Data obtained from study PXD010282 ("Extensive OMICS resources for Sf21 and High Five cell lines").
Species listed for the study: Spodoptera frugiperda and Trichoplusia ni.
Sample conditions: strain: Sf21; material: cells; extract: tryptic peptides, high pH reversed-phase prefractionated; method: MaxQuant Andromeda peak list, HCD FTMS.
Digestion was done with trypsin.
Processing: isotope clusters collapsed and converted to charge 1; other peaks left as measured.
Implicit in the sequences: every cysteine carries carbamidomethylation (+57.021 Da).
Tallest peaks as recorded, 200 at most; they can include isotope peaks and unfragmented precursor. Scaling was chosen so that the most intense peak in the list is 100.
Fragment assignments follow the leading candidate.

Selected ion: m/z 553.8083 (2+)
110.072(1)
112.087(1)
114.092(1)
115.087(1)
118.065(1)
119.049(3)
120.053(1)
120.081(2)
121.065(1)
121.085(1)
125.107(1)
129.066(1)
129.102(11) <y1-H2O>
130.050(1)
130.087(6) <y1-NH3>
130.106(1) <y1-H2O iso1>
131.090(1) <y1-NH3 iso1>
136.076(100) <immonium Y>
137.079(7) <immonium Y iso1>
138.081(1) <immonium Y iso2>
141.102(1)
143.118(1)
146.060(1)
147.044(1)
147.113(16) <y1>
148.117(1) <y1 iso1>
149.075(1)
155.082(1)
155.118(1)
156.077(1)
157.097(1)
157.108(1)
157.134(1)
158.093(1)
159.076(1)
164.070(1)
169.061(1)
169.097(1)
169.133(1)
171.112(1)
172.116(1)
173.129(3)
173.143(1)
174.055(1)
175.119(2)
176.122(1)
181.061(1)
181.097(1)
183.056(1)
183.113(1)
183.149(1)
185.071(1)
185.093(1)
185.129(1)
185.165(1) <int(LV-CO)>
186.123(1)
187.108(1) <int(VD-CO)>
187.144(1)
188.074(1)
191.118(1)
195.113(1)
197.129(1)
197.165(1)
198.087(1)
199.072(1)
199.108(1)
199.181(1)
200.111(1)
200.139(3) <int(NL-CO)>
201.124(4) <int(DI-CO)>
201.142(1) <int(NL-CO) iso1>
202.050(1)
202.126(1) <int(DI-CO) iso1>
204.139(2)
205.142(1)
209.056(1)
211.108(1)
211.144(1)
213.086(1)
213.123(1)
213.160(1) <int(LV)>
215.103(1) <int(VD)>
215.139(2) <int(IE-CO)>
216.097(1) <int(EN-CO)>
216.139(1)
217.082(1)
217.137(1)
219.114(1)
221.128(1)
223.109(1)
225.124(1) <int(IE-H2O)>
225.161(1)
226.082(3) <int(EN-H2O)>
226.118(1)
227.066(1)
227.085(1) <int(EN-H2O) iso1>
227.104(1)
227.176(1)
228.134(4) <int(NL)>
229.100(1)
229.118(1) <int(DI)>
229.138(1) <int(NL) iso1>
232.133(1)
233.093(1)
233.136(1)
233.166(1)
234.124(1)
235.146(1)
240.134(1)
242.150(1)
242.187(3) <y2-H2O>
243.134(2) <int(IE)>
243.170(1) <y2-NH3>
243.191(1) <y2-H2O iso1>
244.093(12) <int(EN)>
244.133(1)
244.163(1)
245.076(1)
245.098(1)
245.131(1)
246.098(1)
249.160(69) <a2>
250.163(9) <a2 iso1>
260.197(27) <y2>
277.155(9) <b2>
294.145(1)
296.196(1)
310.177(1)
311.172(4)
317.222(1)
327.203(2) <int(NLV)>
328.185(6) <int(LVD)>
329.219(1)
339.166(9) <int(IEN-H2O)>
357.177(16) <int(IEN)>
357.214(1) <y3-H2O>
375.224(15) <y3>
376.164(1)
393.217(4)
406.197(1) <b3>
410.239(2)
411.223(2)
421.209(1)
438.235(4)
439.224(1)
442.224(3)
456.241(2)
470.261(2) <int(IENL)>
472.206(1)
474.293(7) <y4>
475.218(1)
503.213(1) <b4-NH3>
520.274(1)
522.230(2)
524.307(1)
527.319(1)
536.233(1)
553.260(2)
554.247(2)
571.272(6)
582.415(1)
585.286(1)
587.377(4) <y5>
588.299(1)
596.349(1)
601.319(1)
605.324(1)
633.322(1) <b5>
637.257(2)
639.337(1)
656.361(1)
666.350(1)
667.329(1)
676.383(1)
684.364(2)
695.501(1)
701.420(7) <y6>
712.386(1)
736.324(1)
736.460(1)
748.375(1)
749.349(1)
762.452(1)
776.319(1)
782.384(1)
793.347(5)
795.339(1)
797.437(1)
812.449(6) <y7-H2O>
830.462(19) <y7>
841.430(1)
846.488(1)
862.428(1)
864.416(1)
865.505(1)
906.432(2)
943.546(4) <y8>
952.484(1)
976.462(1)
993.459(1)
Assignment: YIENLVDIK - confident
Molecular formula: C51H83N11O16
Monoisotopic mass: 1105.6019 Da
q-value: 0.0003